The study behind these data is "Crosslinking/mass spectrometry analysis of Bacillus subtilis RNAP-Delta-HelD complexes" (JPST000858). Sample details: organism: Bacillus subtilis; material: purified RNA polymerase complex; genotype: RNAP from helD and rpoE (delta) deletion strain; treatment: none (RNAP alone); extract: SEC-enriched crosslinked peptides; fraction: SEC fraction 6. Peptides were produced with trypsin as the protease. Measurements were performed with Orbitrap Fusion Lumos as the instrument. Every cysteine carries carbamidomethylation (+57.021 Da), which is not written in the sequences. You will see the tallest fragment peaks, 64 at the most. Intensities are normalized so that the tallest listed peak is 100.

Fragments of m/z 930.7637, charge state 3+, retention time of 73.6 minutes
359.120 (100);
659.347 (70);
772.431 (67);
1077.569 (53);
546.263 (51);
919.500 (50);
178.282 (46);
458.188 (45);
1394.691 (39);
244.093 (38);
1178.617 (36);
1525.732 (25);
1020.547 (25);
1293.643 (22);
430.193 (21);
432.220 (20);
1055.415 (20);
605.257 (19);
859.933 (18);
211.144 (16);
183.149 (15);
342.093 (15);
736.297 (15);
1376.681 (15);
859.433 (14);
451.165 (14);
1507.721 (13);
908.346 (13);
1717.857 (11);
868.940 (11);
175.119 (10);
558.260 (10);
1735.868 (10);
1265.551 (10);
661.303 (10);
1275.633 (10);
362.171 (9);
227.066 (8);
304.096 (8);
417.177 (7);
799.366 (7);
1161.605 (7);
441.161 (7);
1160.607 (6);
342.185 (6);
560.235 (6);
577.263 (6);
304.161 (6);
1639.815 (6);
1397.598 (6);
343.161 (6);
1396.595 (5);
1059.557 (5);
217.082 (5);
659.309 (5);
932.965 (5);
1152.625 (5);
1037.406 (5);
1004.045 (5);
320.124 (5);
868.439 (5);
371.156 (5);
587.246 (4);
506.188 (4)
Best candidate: DQDVFMGDFPIMTDTGTFIINGAER
Estimated probability: 99%
Modified residues: none
Precursor mass error: +0.6 ppm
Intensity explained: 91%
Cleavages seen: 20 of 24
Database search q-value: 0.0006
Precursor neutral mass: 2789.269 Da
Residues whose order the peaks leave open: D1-Q2, G7-D8, P10-I11, G22-A23
Annotated peaks: b3 at 359.120, y6 at 659.347, y7 at 772.431, y10 at 1077.569, y5 at 546.263, y8 at 919.500, b4 at 458.188, y13 at 1394.691, b2 at 244.093, y11 at 1178.617, y14 at 1525.732, y9 at 1020.547, y12 at 1293.643, a4 at 430.193, y4 at 432.220, b9 at 1055.415, b5 at 605.257, y16-H2O++ isotope at 859.933, int PI at 211.144, int PI-CO at 183.149, b3-NH3 at 342.093, b6 at 736.297, y13-H2O at 1376.681, y16-H2O++ at 859.433, int FMGD at 451.165, y14-H2O at 1507.721, b8 at 908.346, y16-H2O at 1717.857, y1 at 175.119, int PIMTD at 558.260, y16 at 1735.868, b11 at 1265.551, y12-H2O at 1275.633, int DVF at 362.171, b2-NH3 at 227.066, int MGD at 304.096, int GDFP at 417.177, y11-H2O isotope at 1161.605, b4-NH3 at 441.161, y11-H2O at 1160.607, int PIM at 342.185, a5 at 577.263, y2 at 304.161, b12 isotope at 1397.598, int QDV at 343.161, b12 at 1396.595, y10-H2O at 1059.557, int TD at 217.082, int PIMTDT at 659.309, y17-H2O++ at 932.965, b9-H2O at 1037.406, int GDF at 320.124, y16++ at 868.439, b5-H2O at 587.246